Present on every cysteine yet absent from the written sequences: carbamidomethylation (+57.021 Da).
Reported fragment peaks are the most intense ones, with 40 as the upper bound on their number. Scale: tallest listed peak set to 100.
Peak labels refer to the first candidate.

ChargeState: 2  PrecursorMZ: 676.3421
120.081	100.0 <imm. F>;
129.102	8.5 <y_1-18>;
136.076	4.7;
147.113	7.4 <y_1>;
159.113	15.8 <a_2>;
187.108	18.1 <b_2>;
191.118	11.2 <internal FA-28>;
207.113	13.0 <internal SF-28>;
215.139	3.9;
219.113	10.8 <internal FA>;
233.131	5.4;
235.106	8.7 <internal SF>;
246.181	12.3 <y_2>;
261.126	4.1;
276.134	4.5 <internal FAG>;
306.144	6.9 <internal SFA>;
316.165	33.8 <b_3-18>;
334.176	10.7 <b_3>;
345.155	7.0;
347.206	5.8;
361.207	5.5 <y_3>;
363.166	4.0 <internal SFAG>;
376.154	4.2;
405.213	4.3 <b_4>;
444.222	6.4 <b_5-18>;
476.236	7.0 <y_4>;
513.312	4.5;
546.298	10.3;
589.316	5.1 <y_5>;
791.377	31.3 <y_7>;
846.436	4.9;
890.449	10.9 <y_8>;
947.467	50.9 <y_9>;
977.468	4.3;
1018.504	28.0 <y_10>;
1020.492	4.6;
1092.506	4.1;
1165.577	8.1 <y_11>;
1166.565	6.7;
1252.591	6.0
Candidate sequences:
- VSFAGVDSLDDVK (0.99)
Modifications: none | Chemical formula: C59H94N14O22 | Theoretical neutral mass: 1350.6667 Da | Mass error: +2.2 ppm | Cleavages seen: 10 of 12 | Source protein: Protein TASOR (TASOR, Q9UK61) | Location: 1303-1315 | Taxon: Homo sapiens | Residues the ladder does not order: V1-S2, D7-S8

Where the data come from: Species: Homo sapiens. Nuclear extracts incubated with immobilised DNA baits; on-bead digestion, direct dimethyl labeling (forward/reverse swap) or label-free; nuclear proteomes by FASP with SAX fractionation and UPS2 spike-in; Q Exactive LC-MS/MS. The sample: material: peripheral blood mononuclear cell nuclear extract; treatment: none (nuclear proteome); extract: nuclear extract, FASP digest; method: label-free, SAX fractionation; fraction: SAX pH 4. For these spectra the fragmentation method was HCD.